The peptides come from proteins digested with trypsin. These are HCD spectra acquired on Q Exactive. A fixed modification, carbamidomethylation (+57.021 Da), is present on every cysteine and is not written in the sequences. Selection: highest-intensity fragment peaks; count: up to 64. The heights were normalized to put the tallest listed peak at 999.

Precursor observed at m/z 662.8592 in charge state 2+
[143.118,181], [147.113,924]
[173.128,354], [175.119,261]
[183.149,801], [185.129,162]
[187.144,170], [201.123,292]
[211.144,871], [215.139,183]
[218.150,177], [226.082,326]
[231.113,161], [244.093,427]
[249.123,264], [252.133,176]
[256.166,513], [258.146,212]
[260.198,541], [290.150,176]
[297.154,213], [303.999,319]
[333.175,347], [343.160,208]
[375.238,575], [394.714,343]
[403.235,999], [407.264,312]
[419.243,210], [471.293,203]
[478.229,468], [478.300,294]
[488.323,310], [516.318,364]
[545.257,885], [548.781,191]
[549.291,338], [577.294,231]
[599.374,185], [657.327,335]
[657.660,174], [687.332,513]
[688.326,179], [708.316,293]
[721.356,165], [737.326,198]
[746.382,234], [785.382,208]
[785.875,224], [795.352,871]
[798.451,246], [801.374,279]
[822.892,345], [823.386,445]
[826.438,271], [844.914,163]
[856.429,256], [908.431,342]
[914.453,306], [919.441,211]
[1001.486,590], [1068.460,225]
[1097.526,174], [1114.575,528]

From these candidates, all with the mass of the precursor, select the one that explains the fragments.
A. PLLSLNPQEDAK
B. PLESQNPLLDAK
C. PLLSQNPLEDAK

PLLSLNPQEDAK, listed as A.

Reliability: 0.99
Explained peaks: 147.113 y1+ | 183.149 a2+ | 201.123 y2-NH3+ | 211.144 b2+ | 218.150 y2+ | 333.175 y3+ | 548.781 y10-H2O++ | 687.332 y6+ | 801.374 y7+ | 914.453 y8+ | 1001.486 y9+ | 1114.575 y10+